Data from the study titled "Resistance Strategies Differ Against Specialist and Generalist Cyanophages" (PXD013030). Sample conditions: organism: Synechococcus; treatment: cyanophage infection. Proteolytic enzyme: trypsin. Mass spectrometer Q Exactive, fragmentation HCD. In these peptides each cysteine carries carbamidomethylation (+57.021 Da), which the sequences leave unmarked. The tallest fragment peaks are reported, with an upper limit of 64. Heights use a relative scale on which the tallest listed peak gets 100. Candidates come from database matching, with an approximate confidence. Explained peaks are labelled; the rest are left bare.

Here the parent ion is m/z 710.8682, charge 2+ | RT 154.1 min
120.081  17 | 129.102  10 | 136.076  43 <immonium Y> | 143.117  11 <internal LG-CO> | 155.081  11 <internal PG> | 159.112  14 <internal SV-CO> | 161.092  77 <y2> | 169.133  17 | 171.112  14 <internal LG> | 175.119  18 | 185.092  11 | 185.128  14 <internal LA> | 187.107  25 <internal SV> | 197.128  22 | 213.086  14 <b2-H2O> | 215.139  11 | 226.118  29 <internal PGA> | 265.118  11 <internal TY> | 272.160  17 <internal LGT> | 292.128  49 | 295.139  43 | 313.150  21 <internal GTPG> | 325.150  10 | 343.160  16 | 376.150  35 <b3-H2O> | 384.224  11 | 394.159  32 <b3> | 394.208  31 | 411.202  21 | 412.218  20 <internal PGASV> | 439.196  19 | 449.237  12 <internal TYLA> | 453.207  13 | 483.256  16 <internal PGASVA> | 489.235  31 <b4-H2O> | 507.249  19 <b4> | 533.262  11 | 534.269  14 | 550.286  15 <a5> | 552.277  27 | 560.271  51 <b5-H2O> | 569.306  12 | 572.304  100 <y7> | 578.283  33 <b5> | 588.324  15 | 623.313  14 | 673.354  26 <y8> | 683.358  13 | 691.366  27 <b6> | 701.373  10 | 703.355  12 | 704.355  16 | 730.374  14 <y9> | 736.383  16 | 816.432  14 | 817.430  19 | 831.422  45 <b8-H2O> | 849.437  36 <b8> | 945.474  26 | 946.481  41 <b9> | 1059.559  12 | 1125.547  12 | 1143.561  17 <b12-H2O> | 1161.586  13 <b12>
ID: ETYLALGTPGASVAA (prob. 99%)
Mods: none; Precursor mass error: -1.9 ppm; Explained intensity: 61%; Backbone bonds with an ion: 9 of 14; Measured neutral mass: 1419.722 Da; Peptide ends: one end was not made by the enzyme